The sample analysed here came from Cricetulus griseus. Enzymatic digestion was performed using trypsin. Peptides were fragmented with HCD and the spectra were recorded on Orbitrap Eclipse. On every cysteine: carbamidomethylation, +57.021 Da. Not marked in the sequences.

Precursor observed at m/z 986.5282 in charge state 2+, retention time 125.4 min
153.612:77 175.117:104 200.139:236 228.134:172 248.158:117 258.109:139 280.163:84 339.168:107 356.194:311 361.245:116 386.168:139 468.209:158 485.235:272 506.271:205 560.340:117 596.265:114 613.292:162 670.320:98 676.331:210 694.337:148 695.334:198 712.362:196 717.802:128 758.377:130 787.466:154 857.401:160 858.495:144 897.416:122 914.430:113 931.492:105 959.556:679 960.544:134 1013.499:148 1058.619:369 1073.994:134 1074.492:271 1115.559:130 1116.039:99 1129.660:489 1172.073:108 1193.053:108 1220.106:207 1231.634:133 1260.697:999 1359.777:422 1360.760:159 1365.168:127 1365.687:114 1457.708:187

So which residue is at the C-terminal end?
Lysine (K)

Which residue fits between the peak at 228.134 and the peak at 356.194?
Observed 128.060, residue mass 128.059, matched to glutamine (Q).

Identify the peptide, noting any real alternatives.
NLQEQVMAVTAQVQALTK (almost certain, 99%)

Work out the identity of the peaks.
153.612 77 ?
175.117 104 ?
200.139 236 a_2
228.134 172 b_2
248.158 117 y_2
258.109 139 internal QE
280.163 84 ?
339.168 107 b_3-NH3
356.194 311 b_3
361.245 116 y_3
386.168 139 internal QEQ
468.209 158 b_4-NH3
485.235 272 b_4
506.271 205 ?
560.340 117 y_5
596.265 114 b_5-NH3
613.292 162 b_5
670.320 98 ?
676.331 210 ?
694.337 148 ?
695.334 198 b_6-NH3
712.362 196 b_6
717.802 128 ?
758.377 130 ?
787.466 154 y_7
857.401 160 ?
858.495 144 y_8
897.416 122 b_8-NH3
914.430 113 b_8
931.492 105 ?
959.556 679 y_9
960.544 134 ?
1013.499 148 b_9
1058.619 369 y_10
1073.994 134 ?
1074.492 271 ?
1115.559 130 ?
1116.039 99 ?
1129.660 489 y_11
1172.073 108 ?
1193.053 108 ?
1220.106 207 ?
1231.634 133 ?
1260.697 999 y_12
1359.777 422 y_13
1360.760 159 ?
1365.168 127 ?
1365.687 114 ?
1457.708 187 ?

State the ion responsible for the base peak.
At m/z 1260.697: y_12, corresponding to the last 12 residues (MAVTAQVQALTK), charge 1+.

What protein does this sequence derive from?
Neuroguidin (Ngdn, G3HDG3), residues 20 to 37.

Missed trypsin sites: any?
Missed sites: 0.

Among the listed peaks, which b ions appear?
b2, b3, b4, b5, b6, b8 and b9.